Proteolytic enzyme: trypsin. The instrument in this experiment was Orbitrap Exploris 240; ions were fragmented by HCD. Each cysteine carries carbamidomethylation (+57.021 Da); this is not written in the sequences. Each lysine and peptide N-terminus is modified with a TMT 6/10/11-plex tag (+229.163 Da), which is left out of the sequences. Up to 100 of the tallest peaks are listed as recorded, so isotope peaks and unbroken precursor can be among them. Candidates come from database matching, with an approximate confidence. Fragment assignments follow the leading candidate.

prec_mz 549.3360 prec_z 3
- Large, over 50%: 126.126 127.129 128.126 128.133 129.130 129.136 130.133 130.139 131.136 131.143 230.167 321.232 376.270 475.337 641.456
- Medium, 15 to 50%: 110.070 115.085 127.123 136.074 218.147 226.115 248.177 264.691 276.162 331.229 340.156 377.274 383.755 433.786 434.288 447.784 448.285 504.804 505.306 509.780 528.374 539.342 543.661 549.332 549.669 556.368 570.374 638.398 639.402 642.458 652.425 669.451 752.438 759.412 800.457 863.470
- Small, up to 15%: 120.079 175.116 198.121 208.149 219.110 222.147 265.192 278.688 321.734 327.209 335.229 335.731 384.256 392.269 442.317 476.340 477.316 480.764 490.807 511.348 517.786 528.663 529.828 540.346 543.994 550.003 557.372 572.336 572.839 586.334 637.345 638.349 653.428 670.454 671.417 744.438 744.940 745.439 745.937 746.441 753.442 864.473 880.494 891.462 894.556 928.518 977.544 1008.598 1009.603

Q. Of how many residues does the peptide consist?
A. 10 residues in total.

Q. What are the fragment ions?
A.
y1	376.270
y2	475.337
y3	638.398
y4	752.438
y5	880.494
y6	977.544
b2 2+	222.147
b3	556.368
b3 2+	278.688
b4	669.451
b4 2+	335.229
b5 2+	383.755
b6	894.556
b6 2+	447.784
b7	1008.598
b7 2+	504.804
b8 2+	586.334
y5-NH3	863.470
y6-NH3 2+	480.764
b3-NH3	539.342
b4-NH3	652.425
a3	528.374
a4	641.456
prec-NH3 3+	543.661
prec 3+	549.332
internal-PQ-CO	198.121
internal-PQ	226.115
internal-PQN	340.156
Imm-Y	136.074
cleaved tag	230.167
reporter ion	126.126
reporter ion	127.123
reporter ion	127.129
reporter ion	128.126
reporter ion	128.133
reporter ion	129.130
reporter ion	129.136
reporter ion	130.133
reporter ion	130.139
reporter ion	131.136
reporter ion	131.143
b4 2+ 13C	335.731
y1 13C	377.274
b5 2+ 13C	384.256
b6 2+ 13C	448.285
y2 13C	476.340
b7 2+ 13C	505.306
b3-NH3 13C	540.346
prec-NH3 3+ 13C	543.994
prec 3+ 13C	549.669
prec 3+ 13C2	550.003
b3 13C	557.372
y3 13C	639.402
a4 13C	642.458
b4-NH3 13C	653.428
b4 13C	670.454
y4 13C	753.442
y5-NH3 13C	864.473
b7 13C	1009.603

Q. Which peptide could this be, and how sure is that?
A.
1) RGLIPQNYVK (high)

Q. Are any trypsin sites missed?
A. Cleavage did not occur after R1; the total is 1.

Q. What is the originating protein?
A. Rho GTPase-activating protein 10 (Arhgap10, Q6Y5D8), residues 775 to 784.